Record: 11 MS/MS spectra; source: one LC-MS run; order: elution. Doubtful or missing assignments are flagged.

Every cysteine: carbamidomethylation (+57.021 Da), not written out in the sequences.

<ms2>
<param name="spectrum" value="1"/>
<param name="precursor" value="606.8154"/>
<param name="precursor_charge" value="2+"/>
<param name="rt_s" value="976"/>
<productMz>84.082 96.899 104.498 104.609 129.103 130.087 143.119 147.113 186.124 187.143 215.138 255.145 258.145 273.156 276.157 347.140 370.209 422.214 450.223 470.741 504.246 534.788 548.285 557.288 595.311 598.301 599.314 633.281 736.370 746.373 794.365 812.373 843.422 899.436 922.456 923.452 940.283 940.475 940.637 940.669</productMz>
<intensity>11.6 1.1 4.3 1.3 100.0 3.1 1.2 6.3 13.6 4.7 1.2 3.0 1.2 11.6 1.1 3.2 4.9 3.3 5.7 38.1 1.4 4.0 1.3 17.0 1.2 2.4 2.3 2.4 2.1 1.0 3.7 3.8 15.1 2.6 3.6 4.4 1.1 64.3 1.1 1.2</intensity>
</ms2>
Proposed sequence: SGKPPLQ[Deamidated]NNEK
Conf.: 0.90
Mods: deamidation on Q7
Bond coverage: 8 of 10
Peaks accounted for: 84.082 (immonium K-NH3); 129.103 (y1-H2O); 130.087 (y1-NH3); 147.113 (y1); 186.124 (int(GK)); 255.145 (b3-H2O); 258.145 (y2-H2O); 273.156 (b3); 276.157 (y2); 370.209 (b4); 422.214 (y7(2+)); 470.741 (y8(2+)); 504.246 (y4); 534.788 (y9(2+)); 598.301 (p-NH3(2+)); 633.281 (y5); 746.373 (y6); 843.422 (y7); 922.456 (y8-H2O); 923.452 (y8-NH3); 940.475 (y8)

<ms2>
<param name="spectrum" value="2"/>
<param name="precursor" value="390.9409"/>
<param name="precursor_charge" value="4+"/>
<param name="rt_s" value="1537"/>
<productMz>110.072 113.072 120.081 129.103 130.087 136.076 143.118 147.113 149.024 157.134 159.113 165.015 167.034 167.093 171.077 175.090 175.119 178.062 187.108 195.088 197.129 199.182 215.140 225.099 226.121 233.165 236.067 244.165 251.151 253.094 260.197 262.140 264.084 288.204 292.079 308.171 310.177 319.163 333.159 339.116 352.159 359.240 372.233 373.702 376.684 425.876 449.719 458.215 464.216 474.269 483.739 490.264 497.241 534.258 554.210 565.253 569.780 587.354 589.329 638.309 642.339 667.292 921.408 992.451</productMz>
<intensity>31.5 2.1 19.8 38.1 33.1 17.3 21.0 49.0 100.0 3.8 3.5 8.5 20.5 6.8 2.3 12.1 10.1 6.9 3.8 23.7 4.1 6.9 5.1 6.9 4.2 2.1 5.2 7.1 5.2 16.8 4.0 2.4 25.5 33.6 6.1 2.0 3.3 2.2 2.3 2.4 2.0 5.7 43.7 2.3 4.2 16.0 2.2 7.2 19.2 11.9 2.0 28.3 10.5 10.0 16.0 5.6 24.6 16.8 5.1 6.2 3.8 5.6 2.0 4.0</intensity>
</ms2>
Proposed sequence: AVDHATN[Deamidated]RTQFGDK
Conf.: 0.50
Other possibilities: AVDHATNRTQ[Deamidated]FGDK - 0.45
Peaks accounted for (top candidate): 110.072 (immonium H); 120.081 (immonium F); 129.103 (y1-H2O); 130.087 (y1-NH3); 143.118 (a2); 147.113 (y1); 262.140 (y2); 319.163 (y3); 333.159 (int(QFG)); 425.876 (y11(3+)); 464.216 (y12(3+)); 483.739 (y8(2+)); 497.241 (y13(3+)); 534.258 (y9(2+)); 569.780 (y10(2+)); 638.309 (y11(2+))

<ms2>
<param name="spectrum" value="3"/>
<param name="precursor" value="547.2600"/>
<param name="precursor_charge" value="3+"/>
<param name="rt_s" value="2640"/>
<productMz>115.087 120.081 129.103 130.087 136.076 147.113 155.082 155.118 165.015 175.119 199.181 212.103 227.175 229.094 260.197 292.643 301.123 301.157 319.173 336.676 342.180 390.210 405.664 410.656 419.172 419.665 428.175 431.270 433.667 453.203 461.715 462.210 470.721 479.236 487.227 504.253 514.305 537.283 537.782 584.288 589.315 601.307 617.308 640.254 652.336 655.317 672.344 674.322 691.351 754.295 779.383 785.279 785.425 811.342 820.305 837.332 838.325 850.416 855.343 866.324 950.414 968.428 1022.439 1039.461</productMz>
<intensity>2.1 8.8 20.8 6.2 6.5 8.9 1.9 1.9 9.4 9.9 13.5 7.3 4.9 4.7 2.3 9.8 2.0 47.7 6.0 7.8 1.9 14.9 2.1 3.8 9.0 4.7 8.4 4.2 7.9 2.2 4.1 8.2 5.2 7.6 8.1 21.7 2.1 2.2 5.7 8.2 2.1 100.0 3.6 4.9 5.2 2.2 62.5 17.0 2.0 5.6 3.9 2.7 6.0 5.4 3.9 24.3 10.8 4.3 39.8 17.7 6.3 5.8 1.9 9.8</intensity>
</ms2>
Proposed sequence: NNIHCN[Deamidated]TIAPNAGSR
Conf.: 0.90
Mods: deamidation on N6
Bond coverage: 11 of 14
Peaks accounted for: 175.119 (y1); 212.103 (int(PN)); 229.094 (b2); 292.643 (y6-NH3(2+)); 301.157 (y6(2+)); 319.173 (y3); 336.676 (y7(2+)); 342.180 (b3); 390.210 (y4); 419.172 (b7-H2O(2+)); 419.665 (b7-NH3(2+)); 428.175 (b7(2+)); 462.210 (b4-NH3); 479.236 (b4); 487.227 (y5-NH3); 504.253 (y5); 601.307 (y6); 655.317 (y7-NH3); 672.344 (y7); 754.295 (b6); 785.425 (y8); 837.332 (b7-H2O); 838.325 (b7-NH3); 855.343 (b7); 950.414 (b8-H2O); 968.428 (b8); 1022.439 (b9-NH3); 1039.461 (b9)

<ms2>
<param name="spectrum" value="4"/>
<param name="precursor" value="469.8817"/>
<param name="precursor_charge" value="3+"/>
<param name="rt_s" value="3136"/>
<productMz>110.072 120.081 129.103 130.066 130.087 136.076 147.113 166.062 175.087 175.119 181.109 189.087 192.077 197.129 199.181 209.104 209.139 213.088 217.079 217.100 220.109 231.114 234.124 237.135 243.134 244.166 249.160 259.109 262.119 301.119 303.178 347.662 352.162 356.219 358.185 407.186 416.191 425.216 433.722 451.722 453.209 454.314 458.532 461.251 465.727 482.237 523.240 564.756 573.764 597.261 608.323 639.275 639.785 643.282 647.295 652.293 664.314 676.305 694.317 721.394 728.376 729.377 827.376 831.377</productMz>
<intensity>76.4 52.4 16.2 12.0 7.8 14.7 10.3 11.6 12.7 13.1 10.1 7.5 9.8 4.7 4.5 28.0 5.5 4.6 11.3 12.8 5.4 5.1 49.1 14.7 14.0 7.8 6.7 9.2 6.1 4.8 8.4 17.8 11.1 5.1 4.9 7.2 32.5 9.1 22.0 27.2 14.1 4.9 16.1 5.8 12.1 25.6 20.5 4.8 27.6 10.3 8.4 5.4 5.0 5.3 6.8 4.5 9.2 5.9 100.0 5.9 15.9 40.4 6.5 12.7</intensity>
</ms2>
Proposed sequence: not identified

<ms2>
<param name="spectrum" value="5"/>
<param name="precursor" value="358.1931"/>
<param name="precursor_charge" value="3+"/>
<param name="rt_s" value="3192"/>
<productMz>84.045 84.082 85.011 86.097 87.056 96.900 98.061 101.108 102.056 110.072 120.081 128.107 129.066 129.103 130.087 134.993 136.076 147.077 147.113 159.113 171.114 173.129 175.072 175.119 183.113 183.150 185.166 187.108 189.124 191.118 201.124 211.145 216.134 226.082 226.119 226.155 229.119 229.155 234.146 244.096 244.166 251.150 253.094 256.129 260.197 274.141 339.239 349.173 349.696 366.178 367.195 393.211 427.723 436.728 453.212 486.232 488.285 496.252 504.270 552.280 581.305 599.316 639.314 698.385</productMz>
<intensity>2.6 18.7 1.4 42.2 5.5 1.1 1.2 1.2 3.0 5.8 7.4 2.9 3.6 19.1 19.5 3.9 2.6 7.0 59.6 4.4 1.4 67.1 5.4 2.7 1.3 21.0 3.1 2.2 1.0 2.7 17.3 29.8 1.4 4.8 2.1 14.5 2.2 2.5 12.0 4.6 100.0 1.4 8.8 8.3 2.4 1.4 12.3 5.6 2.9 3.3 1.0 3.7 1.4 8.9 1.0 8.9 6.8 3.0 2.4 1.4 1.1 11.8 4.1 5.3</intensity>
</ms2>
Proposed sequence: SLSSVLHDSK
Conf.: 0.99
Mods: none
Bond coverage: 8 of 9
Peaks accounted for: 84.082 (immonium K-NH3); 86.097 (immonium L/I); 101.108 (immonium K); 110.072 (immonium H); 129.103 (y1-H2O); 130.087 (y1-NH3); 147.077 (int(SS-CO)); 147.113 (y1); 159.113 (int(SV-CO)); 173.129 (a2); 175.072 (int(SS)); 183.113 (b2-H2O); 187.108 (int(SV)); 201.124 (b2); 216.134 (y2-H2O); 234.146 (y2); 251.150 (int(LH)); 253.094 (int(HD)); 256.129 (int(SSV-H2O)); 274.141 (int(SSV)); 349.173 (y3); 349.696 (y6(2+)); 366.178 (int(LHD)); 393.211 (y7(2+)); 427.723 (y8-H2O(2+)); 436.728 (y8(2+)); 453.212 (int(LHDS)); 486.232 (y4); 581.305 (y5-H2O); 599.316 (y5); 698.385 (y6)

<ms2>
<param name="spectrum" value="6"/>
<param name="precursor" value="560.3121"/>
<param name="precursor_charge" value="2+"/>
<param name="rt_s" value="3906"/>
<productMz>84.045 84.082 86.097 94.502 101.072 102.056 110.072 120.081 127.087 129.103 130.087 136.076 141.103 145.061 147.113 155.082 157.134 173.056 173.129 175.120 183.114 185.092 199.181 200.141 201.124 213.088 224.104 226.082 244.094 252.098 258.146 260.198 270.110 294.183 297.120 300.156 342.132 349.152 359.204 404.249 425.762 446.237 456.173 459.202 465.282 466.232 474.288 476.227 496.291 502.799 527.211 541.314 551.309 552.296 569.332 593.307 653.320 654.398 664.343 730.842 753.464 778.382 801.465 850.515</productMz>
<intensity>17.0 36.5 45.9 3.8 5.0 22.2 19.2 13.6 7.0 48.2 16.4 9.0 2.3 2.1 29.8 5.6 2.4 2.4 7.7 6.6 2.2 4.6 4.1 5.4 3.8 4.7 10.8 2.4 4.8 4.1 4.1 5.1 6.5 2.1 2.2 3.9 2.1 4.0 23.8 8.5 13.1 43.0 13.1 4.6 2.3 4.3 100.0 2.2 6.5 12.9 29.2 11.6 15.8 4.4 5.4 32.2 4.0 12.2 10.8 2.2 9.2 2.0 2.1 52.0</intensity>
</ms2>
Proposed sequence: N[Deamidated]GPPVIHSGIK
Conf.: 0.99
Mods: deamidation on N1
Bond coverage: 9 of 10
Peaks accounted for: 84.082 (immonium K-NH3); 86.097 (immonium L/I); 110.072 (immonium H); 127.087 (int(GP-CO)); 129.103 (y1-H2O); 130.087 (y1-NH3); 145.061 (a2); 147.113 (y1); 155.082 (int(GP)); 173.056 (b2); 252.098 (b3-H2O); 258.146 (int(SGI)); 260.198 (y2); 270.110 (b3); 294.183 (int(PPV)); 349.152 (b4-H2O); 404.249 (y4); 425.762 (y8(2+)); 465.282 (y9-H2O(2+)); 466.232 (b5); 474.288 (y9(2+)); 502.799 (y10(2+)); 541.314 (y5); 551.309 (p-H2O(2+)); 654.398 (y6); 753.464 (y7); 850.515 (y8)

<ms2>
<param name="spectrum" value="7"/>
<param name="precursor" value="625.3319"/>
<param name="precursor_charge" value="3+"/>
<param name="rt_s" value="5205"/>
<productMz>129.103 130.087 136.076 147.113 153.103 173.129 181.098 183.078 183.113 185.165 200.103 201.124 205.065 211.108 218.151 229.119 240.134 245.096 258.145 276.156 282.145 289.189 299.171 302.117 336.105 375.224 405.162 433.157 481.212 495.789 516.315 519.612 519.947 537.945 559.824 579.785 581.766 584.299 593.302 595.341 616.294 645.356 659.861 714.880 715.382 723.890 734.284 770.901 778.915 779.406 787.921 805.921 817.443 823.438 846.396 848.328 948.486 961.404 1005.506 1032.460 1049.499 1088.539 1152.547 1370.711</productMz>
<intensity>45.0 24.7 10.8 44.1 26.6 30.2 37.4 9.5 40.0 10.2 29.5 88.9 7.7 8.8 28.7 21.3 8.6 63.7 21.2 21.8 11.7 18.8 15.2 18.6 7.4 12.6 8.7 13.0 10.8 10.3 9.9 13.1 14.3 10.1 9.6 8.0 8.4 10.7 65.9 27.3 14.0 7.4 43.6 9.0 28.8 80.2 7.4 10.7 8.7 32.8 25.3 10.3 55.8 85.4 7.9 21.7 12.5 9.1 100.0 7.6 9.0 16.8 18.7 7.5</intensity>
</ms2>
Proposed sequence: Q[Deamidated]VAQQEAQRAQFLVEK
Conf.: 0.98
Mods: deamidation on Q1
Bond coverage: 10 of 15
Peaks accounted for: 129.103 (y1-H2O); 130.087 (y1-NH3); 147.113 (y1); 200.103 (int(AQ)); 201.124 (a2); 211.108 (b2-H2O); 229.119 (b2); 258.145 (y2-H2O); 276.156 (y2); 282.145 (b3-H2O); 299.171 (int(VAQ)); 375.224 (y3); 495.789 (y8(2+)); 559.824 (y9(2+)); 595.341 (y10(2+)); 659.861 (y11(2+)); 714.880 (y12-H2O(2+)); 715.382 (y12-NH3(2+)); 723.890 (y12(2+)); 778.915 (y13-H2O(2+)); 779.406 (y13-NH3(2+)); 787.921 (y13(2+)); 817.443 (y7-NH3); 823.438 (y14(2+))

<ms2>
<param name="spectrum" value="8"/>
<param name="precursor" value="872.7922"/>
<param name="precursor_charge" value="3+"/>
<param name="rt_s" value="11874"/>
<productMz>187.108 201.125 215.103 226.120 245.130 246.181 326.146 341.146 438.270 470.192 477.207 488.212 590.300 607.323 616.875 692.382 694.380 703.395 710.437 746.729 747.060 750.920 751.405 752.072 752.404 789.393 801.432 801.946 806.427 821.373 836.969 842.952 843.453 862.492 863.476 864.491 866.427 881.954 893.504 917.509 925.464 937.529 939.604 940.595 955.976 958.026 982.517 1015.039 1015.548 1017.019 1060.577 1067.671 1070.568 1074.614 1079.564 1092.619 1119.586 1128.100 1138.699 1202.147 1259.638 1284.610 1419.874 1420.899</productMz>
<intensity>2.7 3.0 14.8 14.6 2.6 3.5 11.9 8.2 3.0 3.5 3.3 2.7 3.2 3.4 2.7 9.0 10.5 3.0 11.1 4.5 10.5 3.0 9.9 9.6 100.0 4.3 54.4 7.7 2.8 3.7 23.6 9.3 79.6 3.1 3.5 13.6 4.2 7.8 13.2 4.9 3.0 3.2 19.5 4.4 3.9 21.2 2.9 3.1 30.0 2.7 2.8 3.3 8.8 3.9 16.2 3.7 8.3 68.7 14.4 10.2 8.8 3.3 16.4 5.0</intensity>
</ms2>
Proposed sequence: VDFPQDQ[Deamidated]LATLTGRIQEAGTEVVK
Conf.: 0.95
Mods: deamidation on Q7
Bond coverage: 12 of 23
Peaks accounted for: 187.108 (a2); 215.103 (b2); 246.181 (y2); 341.146 (int(PQD)); 488.212 (int(DFPQ)); 694.380 (y13(2+)); 703.395 (y7); 750.920 (y14(2+)); 752.404 (y21(3+)); 801.432 (y15(2+)); 836.969 (y16(2+)); 893.504 (y17(2+)); 958.026 (y18(2+)); 1015.548 (y19(2+)); 1070.568 (y20-H2O(2+)); 1079.564 (y20(2+)); 1119.586 (y21-NH3(2+)); 1128.100 (y21(2+))

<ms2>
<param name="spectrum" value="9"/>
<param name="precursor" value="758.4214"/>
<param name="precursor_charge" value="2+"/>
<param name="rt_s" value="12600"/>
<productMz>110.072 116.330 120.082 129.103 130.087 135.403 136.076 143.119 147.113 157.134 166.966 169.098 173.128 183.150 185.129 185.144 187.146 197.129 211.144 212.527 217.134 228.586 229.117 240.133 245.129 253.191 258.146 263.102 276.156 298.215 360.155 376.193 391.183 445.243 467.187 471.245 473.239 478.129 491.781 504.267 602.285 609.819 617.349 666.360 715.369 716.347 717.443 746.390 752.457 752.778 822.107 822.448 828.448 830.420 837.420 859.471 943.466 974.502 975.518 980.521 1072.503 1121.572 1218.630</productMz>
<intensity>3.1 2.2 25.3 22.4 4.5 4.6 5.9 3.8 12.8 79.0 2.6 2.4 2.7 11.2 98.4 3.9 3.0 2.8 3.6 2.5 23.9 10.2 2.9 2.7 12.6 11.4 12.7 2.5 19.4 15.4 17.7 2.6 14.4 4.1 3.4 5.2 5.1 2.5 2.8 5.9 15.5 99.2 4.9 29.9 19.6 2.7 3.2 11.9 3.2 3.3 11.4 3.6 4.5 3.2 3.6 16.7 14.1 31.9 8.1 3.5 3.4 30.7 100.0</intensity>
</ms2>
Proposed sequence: AILPFDLQ[Deamidated]IIDEK
Conf.: 0.99
Mods: deamidation on Q8
Bond coverage: 11 of 12
Peaks accounted for: 120.082 (immonium F); 129.103 (y1-H2O); 130.087 (y1-NH3); 147.113 (y1); 157.134 (a2); 183.150 (int(LP-CO)); 185.129 (b2); 211.144 (int(LP)); 217.134 (int(PF-CO)); 229.117 (int(DL)); 245.129 (int(PF)); 258.146 (y2-H2O); 263.102 (int(FD)); 276.156 (y2); 298.215 (b3); 360.155 (int(PFD)); 391.183 (y3); 471.245 (int(DLQ[Deamidated]I)); 473.239 (int(LPFD)); 504.267 (y4); 602.285 (int(PFDLQ[Deamidated])); 609.819 (y10(2+)); 617.349 (y5); 666.360 (y11(2+)); 715.369 (int(PFDLQ[Deamidated]I)); 746.390 (y6); 859.471 (y7); 974.502 (y8); 1121.572 (y9); 1218.630 (y10)

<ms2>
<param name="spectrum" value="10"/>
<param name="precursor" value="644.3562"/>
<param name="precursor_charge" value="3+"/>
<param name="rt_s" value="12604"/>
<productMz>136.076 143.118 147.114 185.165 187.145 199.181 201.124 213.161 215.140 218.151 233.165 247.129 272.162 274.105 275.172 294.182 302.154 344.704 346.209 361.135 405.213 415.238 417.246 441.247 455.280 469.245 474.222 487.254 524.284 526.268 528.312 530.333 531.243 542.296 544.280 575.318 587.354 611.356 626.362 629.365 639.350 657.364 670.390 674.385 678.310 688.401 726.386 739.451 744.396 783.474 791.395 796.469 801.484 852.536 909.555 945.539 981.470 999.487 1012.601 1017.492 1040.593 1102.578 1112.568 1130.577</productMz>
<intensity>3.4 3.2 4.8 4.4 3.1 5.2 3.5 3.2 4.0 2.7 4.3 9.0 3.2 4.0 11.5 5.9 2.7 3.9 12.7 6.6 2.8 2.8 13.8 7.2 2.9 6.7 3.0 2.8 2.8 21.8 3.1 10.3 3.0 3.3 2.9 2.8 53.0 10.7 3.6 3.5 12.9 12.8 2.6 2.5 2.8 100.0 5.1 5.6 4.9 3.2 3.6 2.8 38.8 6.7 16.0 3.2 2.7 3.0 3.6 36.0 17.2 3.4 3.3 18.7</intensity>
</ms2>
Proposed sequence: EPLFGISTGN[Deamidated]IITGLAAGAK
Conf.: 0.90
Mods: deamidation on N10
Bond coverage: 14 of 19
Peaks accounted for: 147.114 (y1); 187.145 (int(IT-CO)); 201.124 (y2-NH3); 215.140 (int(IT)); 218.151 (y2); 272.162 (int(ITG)); 274.105 (int(TGN[Deamidated])); 275.172 (y3); 294.182 (y7(2+)); 344.704 (y8(2+)); 346.209 (y4); 361.135 (int(STGN[Deamidated])); 405.213 (int(FGIS)); 415.238 (int(PLFG)); 417.246 (y5); 469.245 (b4-H2O); 487.254 (b4); 526.268 (b5-H2O); 530.333 (y6); 544.280 (b5); 587.354 (y7); 629.365 (a6); 639.350 (b6-H2O); 657.364 (b6); 670.390 (y8-H2O); 688.401 (y8); 726.386 (b7-H2O); 744.396 (b7); 783.474 (y9-H2O); 801.484 (y9); 999.487 (b10-H2O); 1017.492 (b10); 1102.578 (a11); 1112.568 (b11-H2O); 1130.577 (b11)

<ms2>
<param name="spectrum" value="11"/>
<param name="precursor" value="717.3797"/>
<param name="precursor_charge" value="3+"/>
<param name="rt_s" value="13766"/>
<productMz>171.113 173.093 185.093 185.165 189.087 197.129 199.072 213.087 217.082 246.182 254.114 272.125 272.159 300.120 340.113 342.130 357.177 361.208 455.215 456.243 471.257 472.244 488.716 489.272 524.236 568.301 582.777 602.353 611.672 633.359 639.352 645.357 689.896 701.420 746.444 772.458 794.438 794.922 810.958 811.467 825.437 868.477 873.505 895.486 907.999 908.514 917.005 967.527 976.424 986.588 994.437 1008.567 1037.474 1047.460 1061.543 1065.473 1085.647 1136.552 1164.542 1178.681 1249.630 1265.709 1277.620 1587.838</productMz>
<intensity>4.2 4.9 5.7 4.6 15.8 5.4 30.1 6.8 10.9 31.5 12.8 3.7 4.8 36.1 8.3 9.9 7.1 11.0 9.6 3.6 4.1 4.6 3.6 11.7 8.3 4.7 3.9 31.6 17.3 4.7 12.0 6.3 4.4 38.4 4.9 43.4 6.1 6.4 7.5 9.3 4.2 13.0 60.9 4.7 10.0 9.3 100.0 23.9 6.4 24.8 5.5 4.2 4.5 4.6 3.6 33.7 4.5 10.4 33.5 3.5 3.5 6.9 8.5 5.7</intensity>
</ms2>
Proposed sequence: no confident match

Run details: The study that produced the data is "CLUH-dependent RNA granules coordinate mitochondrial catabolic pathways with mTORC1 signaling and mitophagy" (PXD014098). Sample: Mus musculus. The study asks how the mRNA-binding protein CLUH organises mitochondrial metabolism in liver cells in response to nutrients. Label-free proteomics compared primary hepatocytes from liver-specific Cluh knockout mice and wild-type littermates, under basal glucose-rich medium and after 2 h of HBSS starvation. Digested with trypsin. MS instrument: Q Exactive | fragmentation: HCD.